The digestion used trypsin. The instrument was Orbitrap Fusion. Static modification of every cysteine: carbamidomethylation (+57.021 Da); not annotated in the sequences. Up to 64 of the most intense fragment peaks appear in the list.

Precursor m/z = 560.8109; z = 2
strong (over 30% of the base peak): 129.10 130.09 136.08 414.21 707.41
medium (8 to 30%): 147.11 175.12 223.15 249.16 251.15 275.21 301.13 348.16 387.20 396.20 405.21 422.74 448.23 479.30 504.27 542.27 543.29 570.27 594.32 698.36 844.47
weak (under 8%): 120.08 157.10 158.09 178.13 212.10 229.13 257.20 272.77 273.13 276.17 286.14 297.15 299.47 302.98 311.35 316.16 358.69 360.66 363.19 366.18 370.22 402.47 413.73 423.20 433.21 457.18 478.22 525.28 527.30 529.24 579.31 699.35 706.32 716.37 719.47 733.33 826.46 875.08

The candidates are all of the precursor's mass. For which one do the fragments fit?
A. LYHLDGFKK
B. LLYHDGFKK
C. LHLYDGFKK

Selected: A, LYHLDGFKK.

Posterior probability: 99%
What each peak is:
mz,ion
120.08,immonium F
129.10,y1-H2O
130.09,y1-NH3
136.08,immonium Y
147.11,y1
223.15,int(HL-CO)
249.16,a2
251.15,int(HL)
257.20,y2-H2O
273.13,int(YH-CO)
275.21,y2
276.17,int(FK)
286.14,int(LDG)
301.13,int(YH)
366.18,int(HLD)
396.20,b3-H2O
413.73,y7-H2O++
414.21,b3
422.74,y7++
423.20,int(HLDG)
433.21,int(LDGF)
479.30,y4
504.27,y8++
527.30,b4
529.24,int(YHLD)
594.32,y5
699.35,b6
707.41,y6
826.46,y7-H2O
844.47,y7